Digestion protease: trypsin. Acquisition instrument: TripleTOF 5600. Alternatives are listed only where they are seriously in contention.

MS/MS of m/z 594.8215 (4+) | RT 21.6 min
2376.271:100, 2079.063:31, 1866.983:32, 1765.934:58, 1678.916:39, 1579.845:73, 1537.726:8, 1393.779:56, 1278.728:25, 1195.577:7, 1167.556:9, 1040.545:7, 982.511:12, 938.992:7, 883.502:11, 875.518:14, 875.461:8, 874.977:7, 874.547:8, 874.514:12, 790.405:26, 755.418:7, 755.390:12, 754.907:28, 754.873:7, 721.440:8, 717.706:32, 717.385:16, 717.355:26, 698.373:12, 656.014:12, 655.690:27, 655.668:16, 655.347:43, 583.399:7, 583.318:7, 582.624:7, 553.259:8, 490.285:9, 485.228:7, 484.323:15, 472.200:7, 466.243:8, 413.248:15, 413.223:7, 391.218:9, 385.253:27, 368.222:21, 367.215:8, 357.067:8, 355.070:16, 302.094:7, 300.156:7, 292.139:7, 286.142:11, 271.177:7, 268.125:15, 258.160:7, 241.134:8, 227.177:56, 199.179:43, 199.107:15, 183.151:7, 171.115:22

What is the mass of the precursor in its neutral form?
It comes to 2375.257 Da, via (m/z − 1.00728) × 4.

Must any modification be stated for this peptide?
No reportable modification.

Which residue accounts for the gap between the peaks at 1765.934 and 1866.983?
The interval measures 101.049 and matches threonine (T), residue mass 101.048.

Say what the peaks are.
385.253	y3+
484.323	y4+
583.399	y5+
874.514	y8+
1278.728	y11+
1393.779	y12+
754.907	y13++
1579.845	y14+
790.405	y14++
1678.916	y15+
1765.934	y16+
1866.983	y17+
982.511	y18++
655.347	y18+++
2079.063	y19+
717.385	y20+++
227.177	b2+
698.373	b7+
271.177	y2-NH3+
199.179	a2+
2376.271	prec+
199.107	internal PT
286.142	internal PTS
292.139	internal PGH
300.156	internal LAD

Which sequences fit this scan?
#1 LLADPTSVADDFTRPGHVVPLR	99%

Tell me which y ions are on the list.
y3, y4, y5, y8, y11, y12, y13, y14, y15, y16, y17, y18, y19 and y20.